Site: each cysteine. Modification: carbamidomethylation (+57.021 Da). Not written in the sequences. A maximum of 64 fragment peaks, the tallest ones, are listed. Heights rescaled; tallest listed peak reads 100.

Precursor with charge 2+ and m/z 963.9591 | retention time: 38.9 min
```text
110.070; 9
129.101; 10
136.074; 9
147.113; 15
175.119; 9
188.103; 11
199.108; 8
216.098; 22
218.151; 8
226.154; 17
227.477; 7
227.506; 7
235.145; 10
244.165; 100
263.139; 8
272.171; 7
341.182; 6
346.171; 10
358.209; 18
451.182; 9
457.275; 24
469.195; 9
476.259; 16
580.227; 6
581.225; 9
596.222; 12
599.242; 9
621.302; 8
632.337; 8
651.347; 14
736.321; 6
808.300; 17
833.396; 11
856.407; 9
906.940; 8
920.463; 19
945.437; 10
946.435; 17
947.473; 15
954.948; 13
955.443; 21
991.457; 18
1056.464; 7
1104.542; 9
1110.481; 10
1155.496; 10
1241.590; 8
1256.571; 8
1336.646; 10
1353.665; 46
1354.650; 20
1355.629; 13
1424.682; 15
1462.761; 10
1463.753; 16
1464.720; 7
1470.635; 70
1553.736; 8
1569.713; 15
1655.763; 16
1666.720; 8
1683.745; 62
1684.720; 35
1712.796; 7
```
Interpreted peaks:
129.101	y1-H2O
136.074	Y immonium
147.113	y1
188.103	a2
216.098	b2
226.154	y2-H2O
244.165	y2
341.182	y3-NH3
358.209	y3
457.275	y4
808.300	b8
856.407	y16++
906.940	y17++
954.948	precursor-H2O++
955.443	precursor-NH3++
1155.496	b11
1336.646	y12-NH3
1353.665	y12
1355.629	b13
1424.682	y13
1470.635	b14
1553.736	y14
1569.713	b15
1666.720	b16-NH3
1683.745	b16
Best hit: NTGTEAPDYLATVDVNPK + a sodium ion in place of a proton (+21.982 Da) (site open) [90%]
Neutral mass: 1925.904 Da

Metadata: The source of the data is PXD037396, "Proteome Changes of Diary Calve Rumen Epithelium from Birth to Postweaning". The analysed material came from Bos taurus. Rumen epithelium ground in liquid nitrogen, lysed in urea buffer, reduced, alkylated, acetone precipitated, trypsin digested and C18 desalted. Label-free nanoLC-MS/MS on a C18 column with a Q Exactive HF, data-dependent top-40 HCD. Recorded for this sample: strain: Holstein; material: rumen epithelium. The peptides result from digestion with trypsin. Spectra were recorded on Q Exactive HF using HCD fragmentation.